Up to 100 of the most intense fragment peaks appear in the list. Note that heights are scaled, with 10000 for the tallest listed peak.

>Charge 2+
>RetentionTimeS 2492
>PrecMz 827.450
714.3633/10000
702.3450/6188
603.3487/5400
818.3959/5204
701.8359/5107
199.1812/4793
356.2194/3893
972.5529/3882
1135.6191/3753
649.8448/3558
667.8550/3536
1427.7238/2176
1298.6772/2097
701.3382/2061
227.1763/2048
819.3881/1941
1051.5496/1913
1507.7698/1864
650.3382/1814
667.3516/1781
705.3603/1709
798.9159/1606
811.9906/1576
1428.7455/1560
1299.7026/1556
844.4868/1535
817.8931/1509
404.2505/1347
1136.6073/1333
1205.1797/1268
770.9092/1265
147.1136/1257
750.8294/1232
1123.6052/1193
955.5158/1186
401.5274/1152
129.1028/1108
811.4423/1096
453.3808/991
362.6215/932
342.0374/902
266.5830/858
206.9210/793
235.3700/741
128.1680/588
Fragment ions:
- 147.1136: y_1 +K
- 404.2505: y_3 +KE
- 603.3487: y_5 +AQ
- 844.4868: y_7 +QL
- 972.5529: y_8 +Q
- 1135.6191: y_9 +Y
- 1298.6772: y_10 +Y
- 649.8448: y_10 2+
- 1427.7238: y_11 +E
- 714.3633: y_11 2+
- 770.9092: y_12 2+ +I
- 227.1763: b_2 +LI
- 356.2194: b_3 +E
- 1051.5496: b_8
- 1507.7698: b_12
- 129.1028: y_1-H2O
- 955.5158: y_8-NH3
- 705.3603: y_11-H2O 2+
- 199.1812: a_2
Top candidate: LIEYYQQLAQKEK
Estimated probability: 99%
Runners-up: none in contention
Elemental formula: C76H120N18O23 | Theoretical neutral mass: 1652.8774 Da | Intensity explained: 53% | Bonds covered: 9 of 12 | Observed mass: 1652.885 Da | Stretches of unproven order: Q7-L8, A9-Q10, K11-E12

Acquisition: The analysed material came from Homo sapiens. Enzymatic digestion was performed using trypsin. Spectra were acquired by HCD fragmentation.